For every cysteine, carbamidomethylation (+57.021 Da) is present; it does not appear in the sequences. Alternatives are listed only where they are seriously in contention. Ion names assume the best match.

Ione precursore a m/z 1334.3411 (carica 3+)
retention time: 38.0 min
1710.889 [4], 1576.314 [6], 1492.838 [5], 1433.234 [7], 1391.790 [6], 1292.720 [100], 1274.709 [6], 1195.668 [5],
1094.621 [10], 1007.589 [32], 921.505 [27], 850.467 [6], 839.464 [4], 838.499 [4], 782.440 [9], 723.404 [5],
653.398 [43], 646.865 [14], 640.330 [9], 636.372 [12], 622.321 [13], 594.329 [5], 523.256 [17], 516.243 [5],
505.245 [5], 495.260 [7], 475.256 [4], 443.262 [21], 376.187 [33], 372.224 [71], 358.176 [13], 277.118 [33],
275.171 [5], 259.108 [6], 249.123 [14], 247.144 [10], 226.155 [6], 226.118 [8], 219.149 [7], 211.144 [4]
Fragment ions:
- y3, 275.171
- y4, 372.224
- y5, 443.262
- y7, 653.398
- y8, 782.440
- y10, 1007.589
- y11, 1094.621
- y12, 1195.668
- y13, 1292.720
- y13(2+), 646.865
- y14, 1391.790
- y15, 1492.838
- y28(2+), 1433.234
- y31(2+), 1576.314
- b2, 277.118
- b3, 376.187
- b4, 523.256
- b5, 622.321
- y7-17, 636.372
- y13-18, 1274.709
- b2-18, 259.108
- b3-18, 358.176
- b4-18, 505.245
- a2, 249.123
- a4, 495.260
- a5, 594.329
- internal PL, 211.144
- internal FV-28, 219.149
- internal APG, 226.118
- internal KP, 226.155
- internal FV, 247.144
- internal PTSPKE, 640.330
Likeliest peptide: EFVFVNNGTKPLIITN(+0.98)AQGSCGCTVPTSPKEPIAPGAK
Probability: 65%
Alternative assignments: EFVFVNNGTKPLIITNAQ(+0.98)GSCGCTVPTSPKEPIAPGAK, probability 15%; EFVFVNN(+0.98)GTKPLIITNAQGSCGCTVPTSPKEPIAPGAK, probability 5%
Positional isomers that this scan does not fully resolve.
Source protein: DUF1573 domain-containing protein (Fjoh_1722, A5FJ62); Position in protein: 62-99; Species: Flavobacterium johnsoniae; Precursor neutral mass: 4000.001 Da

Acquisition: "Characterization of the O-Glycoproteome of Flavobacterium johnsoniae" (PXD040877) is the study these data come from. Species sampled: Flavobacterium johnsoniae UW101. Recorded for this sample: strain: UW101; extract: SDS-PAGE gel bands, trypsin digest. enzyme=trypsin. Spectra were acquired on Orbitrap Fusion Lumos.